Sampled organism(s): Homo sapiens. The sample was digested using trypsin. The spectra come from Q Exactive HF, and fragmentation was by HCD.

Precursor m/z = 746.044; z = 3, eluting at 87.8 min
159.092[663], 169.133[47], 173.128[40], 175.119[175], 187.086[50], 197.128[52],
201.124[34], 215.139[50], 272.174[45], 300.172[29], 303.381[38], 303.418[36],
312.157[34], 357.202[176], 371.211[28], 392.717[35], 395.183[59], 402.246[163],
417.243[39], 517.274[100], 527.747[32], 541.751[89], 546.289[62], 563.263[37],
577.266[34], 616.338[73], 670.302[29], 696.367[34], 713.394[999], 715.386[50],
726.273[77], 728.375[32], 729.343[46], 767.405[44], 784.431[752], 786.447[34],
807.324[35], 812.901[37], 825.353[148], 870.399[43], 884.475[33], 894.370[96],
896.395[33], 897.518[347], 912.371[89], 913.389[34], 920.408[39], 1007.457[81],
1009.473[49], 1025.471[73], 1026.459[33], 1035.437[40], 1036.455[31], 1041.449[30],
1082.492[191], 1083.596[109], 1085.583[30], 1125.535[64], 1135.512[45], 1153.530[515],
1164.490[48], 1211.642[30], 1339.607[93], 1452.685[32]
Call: AWHSEDVSLGAWLAPVDVQR (very strong)
Elemental formula: C101H150N28O30
Calculated monoisotopic mass: 2235.1073 Da
Share of listed intensity explained: 82%
Cleavages seen: 12 of 19
Source protein: Beta-1,3-galactosyltransferase 6 (B3GALT6, Q96L58)
Residues: 237-256
Residues the ladder does not order: A1-H3, S4-V7, S8-L9, V18-Q19
Marked peaks:
159.092[663] W immonium, 169.133[47] internal-PV-CO, 173.128[40] internal-SL-CO, 175.119[175] y1, 187.086[50] unknown, 197.128[52] internal-PV,
201.124[34] internal-SL, 215.139[50] unknown, 272.174[45] internal-WL-CO, 300.172[29] internal-WL, 303.381[38] unknown, 303.418[36] unknown,
312.157[34] internal-PVD, 357.202[176] y6^2, 371.211[28] internal-AWL, 392.717[35] y7^2, 395.183[59] b3, 402.246[163] y3,
417.243[39] unknown, 517.274[100] y4, 527.747[32] unknown, 541.751[89] b10^2, 546.289[62] unknown, 563.263[37] unknown,
577.266[34] b11^2, 616.338[73] y5, 670.302[29] b12^2, 696.367[34] y6-NH3, 713.394[999] y6, 715.386[50] unknown,
726.273[77] unknown, 728.375[32] unknown, 729.343[46] unknown, 767.405[44] y7-NH3, 784.431[752] y7, 786.447[34] unknown,
807.324[35] unknown, 812.901[37] unknown, 825.353[148] b7, 870.399[43] unknown, 884.475[33] unknown, 894.370[96] b8-H2O,
896.395[33] unknown, 897.518[347] y8, 912.371[89] unknown, 913.389[34] unknown, 920.408[39] unknown, 1007.457[81] b9-H2O,
1009.473[49] unknown, 1025.471[73] b9, 1026.459[33] unknown, 1035.437[40] unknown, 1036.455[31] unknown, 1041.449[30] unknown,
1082.492[191] b10, 1083.596[109] y9, 1085.583[30] unknown, 1125.535[64] a11, 1135.512[45] b11-H2O, 1153.530[515] b11,
1164.490[48] unknown, 1211.642[30] y11, 1339.607[93] b12, 1452.685[32] b13